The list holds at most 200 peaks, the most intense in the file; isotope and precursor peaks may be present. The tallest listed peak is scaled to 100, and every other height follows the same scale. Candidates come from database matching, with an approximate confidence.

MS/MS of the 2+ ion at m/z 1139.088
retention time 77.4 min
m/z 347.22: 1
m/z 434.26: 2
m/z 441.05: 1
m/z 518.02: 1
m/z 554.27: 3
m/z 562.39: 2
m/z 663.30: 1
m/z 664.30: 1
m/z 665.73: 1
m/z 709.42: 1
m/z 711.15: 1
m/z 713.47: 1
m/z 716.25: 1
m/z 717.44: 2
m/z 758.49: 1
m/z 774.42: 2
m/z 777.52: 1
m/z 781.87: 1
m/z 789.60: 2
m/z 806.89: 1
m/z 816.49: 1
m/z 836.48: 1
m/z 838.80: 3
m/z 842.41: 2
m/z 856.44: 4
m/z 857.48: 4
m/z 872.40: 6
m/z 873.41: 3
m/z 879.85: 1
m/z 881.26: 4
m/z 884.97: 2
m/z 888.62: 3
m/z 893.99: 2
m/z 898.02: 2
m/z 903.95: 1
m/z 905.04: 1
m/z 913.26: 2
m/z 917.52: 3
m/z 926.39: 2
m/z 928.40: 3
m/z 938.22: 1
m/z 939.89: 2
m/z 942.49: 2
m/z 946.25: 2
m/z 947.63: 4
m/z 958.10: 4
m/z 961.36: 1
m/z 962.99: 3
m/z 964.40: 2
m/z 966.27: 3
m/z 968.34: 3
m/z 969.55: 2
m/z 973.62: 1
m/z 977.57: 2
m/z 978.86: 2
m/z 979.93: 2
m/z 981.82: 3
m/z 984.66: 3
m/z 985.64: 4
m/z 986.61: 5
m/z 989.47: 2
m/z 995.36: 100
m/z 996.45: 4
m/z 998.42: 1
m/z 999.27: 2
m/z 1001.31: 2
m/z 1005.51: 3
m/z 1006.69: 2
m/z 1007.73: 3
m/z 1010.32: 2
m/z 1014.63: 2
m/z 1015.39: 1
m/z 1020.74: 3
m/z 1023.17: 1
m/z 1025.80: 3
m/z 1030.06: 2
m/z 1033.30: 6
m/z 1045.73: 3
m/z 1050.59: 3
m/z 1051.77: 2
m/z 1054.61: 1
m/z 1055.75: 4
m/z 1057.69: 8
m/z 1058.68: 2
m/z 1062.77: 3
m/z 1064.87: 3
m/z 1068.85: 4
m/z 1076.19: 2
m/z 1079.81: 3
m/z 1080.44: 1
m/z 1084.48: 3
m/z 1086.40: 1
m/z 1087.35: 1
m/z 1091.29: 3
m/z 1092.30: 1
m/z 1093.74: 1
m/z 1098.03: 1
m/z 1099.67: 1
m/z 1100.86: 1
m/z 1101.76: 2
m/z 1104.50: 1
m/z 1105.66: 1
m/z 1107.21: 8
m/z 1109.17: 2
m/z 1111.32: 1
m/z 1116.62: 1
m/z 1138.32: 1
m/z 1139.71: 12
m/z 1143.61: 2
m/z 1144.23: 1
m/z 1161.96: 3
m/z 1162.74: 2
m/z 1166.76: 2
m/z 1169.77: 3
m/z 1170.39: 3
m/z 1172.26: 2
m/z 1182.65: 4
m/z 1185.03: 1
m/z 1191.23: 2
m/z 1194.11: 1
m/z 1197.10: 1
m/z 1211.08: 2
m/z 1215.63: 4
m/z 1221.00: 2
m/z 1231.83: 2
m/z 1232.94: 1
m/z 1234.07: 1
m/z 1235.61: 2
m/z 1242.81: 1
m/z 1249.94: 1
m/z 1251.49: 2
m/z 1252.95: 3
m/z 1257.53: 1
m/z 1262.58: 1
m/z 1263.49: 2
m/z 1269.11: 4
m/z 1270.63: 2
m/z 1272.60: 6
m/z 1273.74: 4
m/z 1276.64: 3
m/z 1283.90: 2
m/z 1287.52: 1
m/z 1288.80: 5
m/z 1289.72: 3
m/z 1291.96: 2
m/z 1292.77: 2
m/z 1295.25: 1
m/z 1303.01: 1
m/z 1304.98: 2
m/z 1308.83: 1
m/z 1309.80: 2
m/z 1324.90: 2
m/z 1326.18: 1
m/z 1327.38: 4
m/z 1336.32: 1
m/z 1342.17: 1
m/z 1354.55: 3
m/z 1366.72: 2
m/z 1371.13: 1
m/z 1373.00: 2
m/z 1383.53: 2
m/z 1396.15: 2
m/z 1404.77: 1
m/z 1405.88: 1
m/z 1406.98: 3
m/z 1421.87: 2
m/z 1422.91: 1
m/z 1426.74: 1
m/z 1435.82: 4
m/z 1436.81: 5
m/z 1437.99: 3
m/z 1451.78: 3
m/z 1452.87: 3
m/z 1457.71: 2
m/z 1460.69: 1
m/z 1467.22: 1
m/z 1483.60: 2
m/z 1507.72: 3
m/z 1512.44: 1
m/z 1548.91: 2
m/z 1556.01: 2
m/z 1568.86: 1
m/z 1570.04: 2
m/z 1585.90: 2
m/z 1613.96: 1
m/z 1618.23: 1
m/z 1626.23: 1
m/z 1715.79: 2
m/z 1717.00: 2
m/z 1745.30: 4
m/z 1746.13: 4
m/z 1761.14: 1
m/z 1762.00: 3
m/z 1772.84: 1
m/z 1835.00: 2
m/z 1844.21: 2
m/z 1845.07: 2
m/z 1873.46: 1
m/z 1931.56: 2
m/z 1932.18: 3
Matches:
1. [Formyl]-FIPM[Oxidation]PVLYGVFLYMGASSLK (prob. 90%)
Share of listed intensity explained: 26%; Cleavages seen: 7 of 19; Order not fixed by the main ion series: F1-I2, P3-V6, V10-L12, Y13-M14, G15-K20
Assignments:
y6 562.39
b7 842.41
y8 856.44
a8 977.57
y18 2+ 995.36
b8 1005.51
b8 M+1 1006.69
y11 1215.63
y12 1272.60
y12 M+1 1273.74
b12 1421.87
b12 M+1 1422.91
y13 1435.82
y14 1548.91
b14 1715.79

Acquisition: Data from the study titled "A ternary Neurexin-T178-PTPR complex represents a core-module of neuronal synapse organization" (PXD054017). The study's record names Mus musculus and Rattus norvegicus. Experimental condition: material: brain membrane fraction; treatment: affinity purification with anti-TAFA2; method: Orbitrap Elite, CID top10. The protein sample was treated with trypsin for digestion. The fragments were produced by CID. Fragment m/z values are accurate only to about 0.5.